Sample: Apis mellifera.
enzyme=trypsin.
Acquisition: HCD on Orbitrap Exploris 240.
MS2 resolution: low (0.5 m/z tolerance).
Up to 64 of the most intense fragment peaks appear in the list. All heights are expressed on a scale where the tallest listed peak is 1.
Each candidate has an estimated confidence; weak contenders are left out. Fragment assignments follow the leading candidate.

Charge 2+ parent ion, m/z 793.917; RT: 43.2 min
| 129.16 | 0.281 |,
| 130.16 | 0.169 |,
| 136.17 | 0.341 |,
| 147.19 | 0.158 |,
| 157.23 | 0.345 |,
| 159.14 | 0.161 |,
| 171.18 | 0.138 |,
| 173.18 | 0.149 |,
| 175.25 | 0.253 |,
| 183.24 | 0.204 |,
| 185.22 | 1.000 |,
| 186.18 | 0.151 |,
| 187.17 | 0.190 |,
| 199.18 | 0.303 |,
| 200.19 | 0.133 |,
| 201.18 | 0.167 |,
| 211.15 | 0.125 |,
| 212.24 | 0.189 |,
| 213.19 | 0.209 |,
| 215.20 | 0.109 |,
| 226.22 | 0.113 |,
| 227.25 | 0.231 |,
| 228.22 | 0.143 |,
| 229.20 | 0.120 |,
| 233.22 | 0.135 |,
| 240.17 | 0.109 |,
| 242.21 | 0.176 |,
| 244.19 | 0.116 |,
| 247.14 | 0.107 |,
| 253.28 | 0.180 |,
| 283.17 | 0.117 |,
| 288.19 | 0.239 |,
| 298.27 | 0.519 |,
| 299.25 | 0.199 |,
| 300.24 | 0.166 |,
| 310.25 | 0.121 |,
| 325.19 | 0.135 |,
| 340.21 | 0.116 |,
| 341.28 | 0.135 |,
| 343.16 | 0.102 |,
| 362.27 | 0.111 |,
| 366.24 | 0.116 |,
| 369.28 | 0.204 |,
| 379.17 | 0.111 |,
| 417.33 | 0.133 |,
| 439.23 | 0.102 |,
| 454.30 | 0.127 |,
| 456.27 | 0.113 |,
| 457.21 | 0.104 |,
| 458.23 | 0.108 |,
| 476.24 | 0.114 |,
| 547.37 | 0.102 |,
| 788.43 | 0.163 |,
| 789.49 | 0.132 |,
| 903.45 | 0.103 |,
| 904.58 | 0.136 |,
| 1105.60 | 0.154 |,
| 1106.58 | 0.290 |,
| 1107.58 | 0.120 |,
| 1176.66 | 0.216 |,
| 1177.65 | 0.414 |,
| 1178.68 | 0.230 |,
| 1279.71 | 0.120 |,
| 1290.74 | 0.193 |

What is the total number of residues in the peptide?
Number of residues: 14.

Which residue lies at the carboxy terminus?
Arginine, i.e. R.

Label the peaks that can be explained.
157.23 = a2, 175.25 = y1, 185.22 = b2, 288.19 = y2, 298.27 = b3, 417.33 = y3, 788.43 = y6, 903.45 = y7, 1105.60 = y9, 1176.66 = y10

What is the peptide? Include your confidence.
LALLASDDLEEEIR
Probability correct: 0.99

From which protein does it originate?
Nuclear pore complex protein Nup133 (LOC411735, A0A7M7ITQ0), residues 959 to 972.

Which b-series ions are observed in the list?
b2 and b3.

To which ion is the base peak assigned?
The annotation at m/z 185.22 is b2, which stands for the first 2 residues (LA), charge 1+.